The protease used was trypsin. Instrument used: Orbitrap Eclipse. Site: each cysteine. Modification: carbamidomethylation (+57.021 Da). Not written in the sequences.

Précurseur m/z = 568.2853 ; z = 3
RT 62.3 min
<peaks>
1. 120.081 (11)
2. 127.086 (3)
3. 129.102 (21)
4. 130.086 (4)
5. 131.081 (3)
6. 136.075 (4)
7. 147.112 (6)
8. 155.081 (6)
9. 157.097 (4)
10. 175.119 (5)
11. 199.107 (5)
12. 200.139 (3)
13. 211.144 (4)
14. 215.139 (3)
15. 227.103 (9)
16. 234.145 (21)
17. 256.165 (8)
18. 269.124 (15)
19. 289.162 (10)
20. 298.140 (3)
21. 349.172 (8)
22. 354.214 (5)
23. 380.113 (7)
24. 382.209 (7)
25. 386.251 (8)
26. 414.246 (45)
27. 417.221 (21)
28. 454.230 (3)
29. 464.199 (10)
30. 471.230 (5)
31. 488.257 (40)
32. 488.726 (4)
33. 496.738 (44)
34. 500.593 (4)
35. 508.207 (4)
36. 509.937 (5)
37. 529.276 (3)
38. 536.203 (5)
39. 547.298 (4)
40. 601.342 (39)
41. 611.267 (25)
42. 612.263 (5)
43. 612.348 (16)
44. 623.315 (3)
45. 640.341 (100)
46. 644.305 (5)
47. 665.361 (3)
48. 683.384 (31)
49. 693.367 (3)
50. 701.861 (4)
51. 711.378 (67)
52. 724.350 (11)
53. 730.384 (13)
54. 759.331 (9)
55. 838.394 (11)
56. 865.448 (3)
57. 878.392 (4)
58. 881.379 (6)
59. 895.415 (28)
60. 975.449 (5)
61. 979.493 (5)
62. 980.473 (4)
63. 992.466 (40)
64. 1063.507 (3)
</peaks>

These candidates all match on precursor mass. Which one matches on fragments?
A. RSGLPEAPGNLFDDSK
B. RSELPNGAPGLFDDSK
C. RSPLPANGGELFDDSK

A (RSGLPEAPGNLFDDSK).

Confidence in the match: 99%
Annotated peaks: immonium F (120.081), int. PG-CO (127.086), y1-H2O+ (129.102), y1-NH3+ (130.086), y1+ (147.112), int. PG (155.081), int. PE-CO (199.107), int. LP (211.144), int. PE (227.103), y2+ (234.145), int. PGN (269.124), int. PEA (298.140), y3+ (349.172), int. PGNL (382.209), a4+ (386.251), b4+ (414.246), y4+ (464.199), y9++ (496.738), int. PGNLF (529.276), y5+ (611.267), a6+ (612.348), b6-NH3+ (623.315), b6+ (640.341), int. PGNLFD (644.305), a7+ (683.384), b7-H2O+ (693.367), b7+ (711.378), y6+ (724.350), y7+ (838.394), b9+ (865.448), y8-NH3+ (878.392), y8+ (895.415), y9-NH3+ (975.449), b10+ (979.493), y9+ (992.466), y10+ (1063.507)